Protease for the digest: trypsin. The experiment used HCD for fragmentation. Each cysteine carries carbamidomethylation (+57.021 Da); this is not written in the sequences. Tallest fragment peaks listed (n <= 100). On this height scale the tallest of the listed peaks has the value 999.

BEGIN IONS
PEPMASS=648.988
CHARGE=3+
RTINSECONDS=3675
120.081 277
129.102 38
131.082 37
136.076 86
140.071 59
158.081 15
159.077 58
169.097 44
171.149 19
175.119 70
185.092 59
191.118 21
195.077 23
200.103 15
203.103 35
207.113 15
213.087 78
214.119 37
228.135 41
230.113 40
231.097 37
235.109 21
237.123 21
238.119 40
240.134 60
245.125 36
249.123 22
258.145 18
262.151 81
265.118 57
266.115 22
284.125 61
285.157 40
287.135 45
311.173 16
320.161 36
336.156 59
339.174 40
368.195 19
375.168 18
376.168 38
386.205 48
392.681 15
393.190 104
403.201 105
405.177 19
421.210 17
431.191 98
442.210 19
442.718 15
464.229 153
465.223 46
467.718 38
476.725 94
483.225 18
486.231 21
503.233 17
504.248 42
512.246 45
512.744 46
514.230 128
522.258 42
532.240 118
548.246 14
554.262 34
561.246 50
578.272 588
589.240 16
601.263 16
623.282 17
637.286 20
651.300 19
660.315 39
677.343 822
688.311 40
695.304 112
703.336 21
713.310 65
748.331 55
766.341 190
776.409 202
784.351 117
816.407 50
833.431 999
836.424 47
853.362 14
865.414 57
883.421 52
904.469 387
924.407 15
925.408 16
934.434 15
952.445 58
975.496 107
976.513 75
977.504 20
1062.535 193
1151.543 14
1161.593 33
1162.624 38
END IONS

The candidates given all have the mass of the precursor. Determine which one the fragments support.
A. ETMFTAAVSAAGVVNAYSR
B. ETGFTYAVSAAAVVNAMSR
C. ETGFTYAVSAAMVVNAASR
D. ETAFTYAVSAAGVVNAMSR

Choose D, ETAFTYAVSAAGVVNAMSR.

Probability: 0.99
Labelled peaks:
120.081	imm F
131.082	internal SA-CO
136.076	imm Y
159.077	internal SA
175.119	y1
200.103	internal AAG
203.103	a2
207.113	internal YA-CO
213.087	b2-H2O
214.119	internal VN
228.135	internal AGV
230.113	internal SAA
231.097	b2
235.109	internal YA
237.123	internal TY-CO
240.134	internal AVS-H2O
245.125	y2-NH3
249.123	internal FT
258.145	internal AVS
262.151	y2
265.118	internal TY
284.125	b3-H2O
285.157	internal VNA
287.135	internal SAAG
320.161	internal TAF
336.156	internal TYA
339.174	y6++
376.168	y3-NH3
393.190	y3
421.210	internal TAFT
431.191	b4-H2O
464.229	y4
483.225	internal AFTY
532.240	b5-H2O
561.246	y5-NH3
578.272	y5
660.315	y6-NH3
677.343	y6
695.304	b6-H2O
713.310	b6
766.341	b7-H2O
776.409	y7
784.351	b7
816.407	y8-NH3
833.431	y8
865.414	b8-H2O
883.421	b8
904.469	y9
952.445	b9-H2O
975.496	y10
1062.535	y11
1151.543	b12-H2O
1161.593	y12